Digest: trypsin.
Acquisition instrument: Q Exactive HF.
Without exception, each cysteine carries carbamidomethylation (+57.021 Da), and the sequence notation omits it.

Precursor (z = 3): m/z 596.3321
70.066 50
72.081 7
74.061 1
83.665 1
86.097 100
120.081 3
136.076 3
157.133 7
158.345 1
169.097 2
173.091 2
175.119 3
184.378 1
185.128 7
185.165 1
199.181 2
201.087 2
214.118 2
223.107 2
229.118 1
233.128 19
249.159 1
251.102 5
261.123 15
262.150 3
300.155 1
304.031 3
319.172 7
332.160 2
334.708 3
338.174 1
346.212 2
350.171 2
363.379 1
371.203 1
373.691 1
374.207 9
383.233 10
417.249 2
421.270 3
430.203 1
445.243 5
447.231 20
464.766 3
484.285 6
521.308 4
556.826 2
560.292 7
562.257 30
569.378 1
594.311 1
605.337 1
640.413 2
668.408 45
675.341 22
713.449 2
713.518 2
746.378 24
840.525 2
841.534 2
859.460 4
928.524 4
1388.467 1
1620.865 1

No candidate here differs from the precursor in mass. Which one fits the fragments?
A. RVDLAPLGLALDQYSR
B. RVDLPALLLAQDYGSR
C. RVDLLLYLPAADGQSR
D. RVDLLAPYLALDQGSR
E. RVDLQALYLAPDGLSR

(D)
For the b and y ions, the match counts are 5 for A, 6 for B, 6 for C, 20 for D and 4 for E.

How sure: 0.99
Annotated peaks:
  70.066 imm(P)
  72.081 imm(V)
  86.097 imm(L/I)
  120.081 b2-NH3 2+
  136.076 imm(Y)
  157.133 int LA-CO
  169.097 int AP
  175.119 y1
  185.128 int LA
  229.118 int DL
  233.128 int PY-CO
  261.123 int PY
  262.150 y2
  300.155 int ALD
  319.172 y3
  332.160 int APY
  334.708 b6 2+
  338.174 y6 2+
  371.203 b3
  373.691 y7 2+
  374.207 int PYL
  383.233 b7 2+
  430.203 y4-NH3
  445.243 int LAPY
  447.231 y4
  464.766 b8 2+
  484.285 b4
  521.308 b9 2+
  556.826 b10 2+
  560.292 y10 2+
  562.257 y5
  640.413 a6
  668.408 b6
  675.341 y6
  746.378 y7
  859.460 y8
  928.524 b8